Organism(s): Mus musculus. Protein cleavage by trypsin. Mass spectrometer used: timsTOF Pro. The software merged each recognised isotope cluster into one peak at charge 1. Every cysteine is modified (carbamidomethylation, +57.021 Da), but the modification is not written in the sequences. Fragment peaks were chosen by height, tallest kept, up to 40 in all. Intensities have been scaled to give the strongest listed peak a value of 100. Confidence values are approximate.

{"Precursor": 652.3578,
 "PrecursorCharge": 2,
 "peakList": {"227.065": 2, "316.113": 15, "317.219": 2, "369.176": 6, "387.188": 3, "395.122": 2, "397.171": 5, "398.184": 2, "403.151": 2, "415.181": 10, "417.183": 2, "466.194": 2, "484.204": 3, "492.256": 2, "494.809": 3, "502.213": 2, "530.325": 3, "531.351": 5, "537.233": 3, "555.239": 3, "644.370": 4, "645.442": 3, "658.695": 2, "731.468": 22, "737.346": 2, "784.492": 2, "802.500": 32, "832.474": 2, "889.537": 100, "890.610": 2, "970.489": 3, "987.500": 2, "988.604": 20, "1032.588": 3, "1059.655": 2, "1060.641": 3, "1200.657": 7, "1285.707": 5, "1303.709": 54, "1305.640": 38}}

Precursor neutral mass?
Evaluating 2 × (m/z − 1.00728) gives 1302.701 Da.

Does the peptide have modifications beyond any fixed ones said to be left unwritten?
Yes. To report: hydroxyisobutyrylation on K9.

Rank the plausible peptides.
1. EDAVSASLK(hib)GLK | high

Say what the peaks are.
227.065 (b2-H2O), 316.113 (b3), 317.219 (y3), 387.188 (a4), 397.171 (b4-H2O), 415.181 (b4), 484.204 (b5-H2O), 494.809 (y9++), 502.213 (b5), 530.325 (y10++), 531.351 (y4), 555.239 (b6-H2O), 731.468 (y6), 784.492 (y7-H2O), 802.500 (y7), 889.537 (y8), 987.500 (b9), 988.604 (y9), 1059.655 (y10), 1303.709 (precursor)

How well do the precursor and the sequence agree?
A theoretical m/z of 652.3588 puts the error at -1.6 ppm.

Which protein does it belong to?
Lumican (Lum, P51885), residues 173 to 184.

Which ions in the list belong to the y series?
y3, y4, y6, y7, y8, y9 and y10.